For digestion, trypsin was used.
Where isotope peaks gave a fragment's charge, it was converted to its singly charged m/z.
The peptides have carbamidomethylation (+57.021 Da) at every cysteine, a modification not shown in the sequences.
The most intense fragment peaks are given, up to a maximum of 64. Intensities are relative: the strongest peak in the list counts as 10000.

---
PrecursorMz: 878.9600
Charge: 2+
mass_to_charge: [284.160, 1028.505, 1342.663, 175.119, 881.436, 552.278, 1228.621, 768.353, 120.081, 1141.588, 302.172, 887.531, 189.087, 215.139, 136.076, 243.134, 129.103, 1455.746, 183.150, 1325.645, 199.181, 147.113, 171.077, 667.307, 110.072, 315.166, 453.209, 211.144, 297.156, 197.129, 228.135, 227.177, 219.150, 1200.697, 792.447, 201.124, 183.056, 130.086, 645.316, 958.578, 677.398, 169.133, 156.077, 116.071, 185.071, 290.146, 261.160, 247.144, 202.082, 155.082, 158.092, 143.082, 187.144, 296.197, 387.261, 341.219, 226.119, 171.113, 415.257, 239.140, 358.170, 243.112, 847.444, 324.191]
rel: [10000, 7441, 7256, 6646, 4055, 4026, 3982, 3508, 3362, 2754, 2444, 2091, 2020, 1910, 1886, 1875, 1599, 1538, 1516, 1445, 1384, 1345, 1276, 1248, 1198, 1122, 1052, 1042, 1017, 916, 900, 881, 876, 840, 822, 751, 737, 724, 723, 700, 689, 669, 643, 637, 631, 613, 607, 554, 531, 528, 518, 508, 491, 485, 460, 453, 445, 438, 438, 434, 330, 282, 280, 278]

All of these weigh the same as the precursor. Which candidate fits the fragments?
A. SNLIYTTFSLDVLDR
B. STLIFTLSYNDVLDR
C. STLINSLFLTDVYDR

C, peptide STLINSLFLTDVYDR. A count of matched b and y ions gives 4 for A, 7 for B and 15 for C.

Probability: 0.99
Interpreted peaks:
m/z 120.081: imm(F)
m/z 136.076: imm(Y)
m/z 158.092: y(1)-NH3
m/z 171.077: b(2)-H2O
m/z 175.119: y(1)
m/z 187.144: internal-TL-CO
m/z 189.087: b(2)
m/z 197.129: internal-TL-H2O
m/z 199.181: internal-LI-CO
m/z 201.124: internal-SL
m/z 202.082: internal-NS
m/z 215.139: internal-TL
m/z 227.177: internal-LI
m/z 228.135: internal-IN
m/z 261.160: internal-LF
m/z 284.160: b(3)-H2O
m/z 290.146: y(2)
m/z 297.156: internal-INS-H2O
m/z 302.172: b(3)
m/z 315.166: internal-INS
m/z 341.219: internal-LIN
m/z 387.261: a(4)
m/z 415.257: b(4)
m/z 453.209: y(3)
m/z 552.278: y(4)
m/z 667.307: y(5)
m/z 768.353: y(6)
m/z 881.436: y(7)
m/z 1028.505: y(8)
m/z 1141.588: y(9)
m/z 1228.621: y(10)
m/z 1325.645: y(11)-NH3
m/z 1342.663: y(11)
m/z 1455.746: y(12)